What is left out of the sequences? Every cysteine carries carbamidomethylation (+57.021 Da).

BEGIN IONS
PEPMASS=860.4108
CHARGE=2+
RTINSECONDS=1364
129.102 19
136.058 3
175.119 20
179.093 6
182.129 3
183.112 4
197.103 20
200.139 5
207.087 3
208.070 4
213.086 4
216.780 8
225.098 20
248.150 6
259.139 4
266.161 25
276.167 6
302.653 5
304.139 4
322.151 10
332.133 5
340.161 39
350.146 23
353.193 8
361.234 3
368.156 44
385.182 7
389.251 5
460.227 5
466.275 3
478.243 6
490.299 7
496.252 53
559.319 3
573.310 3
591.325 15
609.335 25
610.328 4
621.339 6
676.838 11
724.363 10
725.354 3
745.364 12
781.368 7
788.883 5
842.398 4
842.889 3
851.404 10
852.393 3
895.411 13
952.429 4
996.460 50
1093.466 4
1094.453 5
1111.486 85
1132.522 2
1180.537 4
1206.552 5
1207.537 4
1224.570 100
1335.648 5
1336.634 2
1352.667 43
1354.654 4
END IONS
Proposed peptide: (ac)-TSHKIDTNCMTLTR, secure
Modifications: acetylation on the N-terminus
Elemental formula: C69H118N22O25S2
Precursor mass error: -0.5 ppm
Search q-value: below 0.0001
Measured neutral mass: 1718.807 Da
Order not shown by the fragments: none
Ions assigned: y1 = 175.119, internal SH-CO = 197.103, internal SH-H2O = 207.087, b2-H2O = 213.086, internal SH = 225.098, y2-NH3 = 259.139, internal HK = 266.161, y2 = 276.167, a3 = 340.161, b3-H2O = 350.146, internal SHK = 353.193, b3 = 368.156, y3 = 389.251, internal SHKI = 466.275, b4-H2O = 478.243, y4 = 490.299, b4 = 496.252, b5-H2O = 591.325, b5 = 609.335, y5 = 621.339, y11(2+) = 676.838, b6 = 724.363, y12(2+) = 745.364, y6 = 781.368, y13(2+) = 788.883, p-H2O(2+) = 851.404, y7 = 895.411, y8 = 996.460, y9-NH3 = 1094.453, y9 = 1111.486, y10-H2O = 1206.552, y10-NH3 = 1207.537, y10 = 1224.570, y11-NH3 = 1335.648, y11 = 1352.667

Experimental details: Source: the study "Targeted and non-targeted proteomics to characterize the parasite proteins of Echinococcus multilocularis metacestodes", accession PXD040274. Sample organism: Echinococcus multilocularis. Recorded for this sample: material: metacestode vesicle tissue; method: nanoLC C18, Q Exactive, data-dependent label-free. Digestion of the proteins employed trypsin. Fragmentation = HCD.